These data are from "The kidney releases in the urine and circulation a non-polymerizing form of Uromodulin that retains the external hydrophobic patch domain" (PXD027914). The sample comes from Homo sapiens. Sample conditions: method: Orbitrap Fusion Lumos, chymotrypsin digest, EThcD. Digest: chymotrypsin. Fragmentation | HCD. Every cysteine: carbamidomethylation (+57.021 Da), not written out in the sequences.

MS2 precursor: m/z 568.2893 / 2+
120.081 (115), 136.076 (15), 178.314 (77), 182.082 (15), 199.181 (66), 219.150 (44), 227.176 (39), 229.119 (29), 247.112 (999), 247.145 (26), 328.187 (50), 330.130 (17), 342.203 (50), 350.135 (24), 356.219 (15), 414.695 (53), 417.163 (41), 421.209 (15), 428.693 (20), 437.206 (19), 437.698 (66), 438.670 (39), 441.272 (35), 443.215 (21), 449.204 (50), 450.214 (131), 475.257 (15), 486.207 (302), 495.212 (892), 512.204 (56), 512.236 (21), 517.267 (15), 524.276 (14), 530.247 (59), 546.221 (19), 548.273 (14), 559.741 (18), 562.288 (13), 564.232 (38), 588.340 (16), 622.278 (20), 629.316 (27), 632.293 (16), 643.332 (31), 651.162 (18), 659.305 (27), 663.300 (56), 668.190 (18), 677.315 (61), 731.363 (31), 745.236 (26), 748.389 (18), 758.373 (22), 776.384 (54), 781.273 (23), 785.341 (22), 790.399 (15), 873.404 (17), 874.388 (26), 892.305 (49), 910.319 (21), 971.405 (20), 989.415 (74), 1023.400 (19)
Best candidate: VFSDVDLIPM (99%)
Mods: none
Monoisotopic mass: 1134.5631 Da
Matched intensity: 39%
Species: Homo sapiens
Measured neutral mass: 1134.564 Da
Annotation: 247.112 is y2+ | 120.081 is immonium F | 663.300 is b6+ | 776.384 is b7+ | 342.203 is internal-DLI | 328.187 is internal-VDL | 449.204 is b4+ | 219.150 is a2+ | 417.163 is internal-SDVD | 441.272 is internal-VDLI | 247.145 is b2+ | 350.135 is internal-FSD | 758.373 is b7-H2O+ | 443.215 is internal-DVDL | 748.389 is a7+ | 330.130 is internal-DVD | 421.209 is a4+ | 548.273 is b5+